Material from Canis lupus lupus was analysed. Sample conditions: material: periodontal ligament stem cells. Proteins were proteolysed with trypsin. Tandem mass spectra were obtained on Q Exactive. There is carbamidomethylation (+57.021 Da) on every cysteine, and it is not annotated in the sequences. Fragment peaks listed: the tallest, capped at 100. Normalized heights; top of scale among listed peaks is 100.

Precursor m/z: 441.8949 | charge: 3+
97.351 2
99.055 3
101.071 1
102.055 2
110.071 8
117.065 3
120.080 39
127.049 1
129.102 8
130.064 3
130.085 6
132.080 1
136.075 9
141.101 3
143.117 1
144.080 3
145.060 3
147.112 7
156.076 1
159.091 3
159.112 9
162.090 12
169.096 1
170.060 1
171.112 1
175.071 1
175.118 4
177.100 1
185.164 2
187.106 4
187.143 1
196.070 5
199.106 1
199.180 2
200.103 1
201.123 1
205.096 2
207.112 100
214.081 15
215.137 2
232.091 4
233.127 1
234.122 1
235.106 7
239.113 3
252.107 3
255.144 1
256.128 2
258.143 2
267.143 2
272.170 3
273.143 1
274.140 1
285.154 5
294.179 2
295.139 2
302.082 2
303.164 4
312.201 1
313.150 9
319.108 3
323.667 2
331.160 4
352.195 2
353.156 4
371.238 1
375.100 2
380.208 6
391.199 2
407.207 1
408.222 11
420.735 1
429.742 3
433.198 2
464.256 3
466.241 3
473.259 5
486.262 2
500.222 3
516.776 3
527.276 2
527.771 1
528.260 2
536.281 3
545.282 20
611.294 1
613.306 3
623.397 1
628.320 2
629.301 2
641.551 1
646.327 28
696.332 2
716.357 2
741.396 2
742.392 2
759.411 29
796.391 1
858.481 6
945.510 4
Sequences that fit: {"SFGSSVITHNFK": 0.99}
Mass error: +0.7 ppm
Share of listed intensity explained: 75%
Backbone bonds with an ion: 10 of 11
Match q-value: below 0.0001
Matched peaks: 147.112 y1, 294.179 y2, 408.222 y3, 545.282 y4, 273.143 y4++, 646.327 y5, 323.667 y5++, 759.411 y6, 380.208 y6++, 858.481 y7, 429.742 y7++, 945.510 y8, 473.259 y8++, 516.776 y9++, 235.106 b2, 129.102 y1-H2O, 130.085 y1-NH3, 391.199 y3-NH3, 628.320 y5-H2O, 629.301 y5-NH3, 741.396 y6-H2O, 420.735 y7-H2O++, 464.256 y8-H2O++, 536.281 y10-H2O++, 207.112 a2, 117.065 internal GS-CO, 127.049 internal GS-H2O, 145.060 internal GS, 159.112 internal SV-CO, 169.096 internal SV-H2O, 175.071 internal SS, 177.100 internal FG-CO, 187.106 internal SV, 187.143 internal IT-CO, 205.096 internal FG, 214.081 internal GSS-H2O, 215.137 internal IT, 232.091 internal GSS, 239.113 internal TH, 252.107 internal HN, 256.128 internal SSV-H2O, 274.140 internal SSV, 331.160 internal GSSV, 352.195 internal ITH, 353.156 internal THN, 466.241 internal ITHN, 500.222 internal THNF, 110.071 H immonium, 120.080 F immonium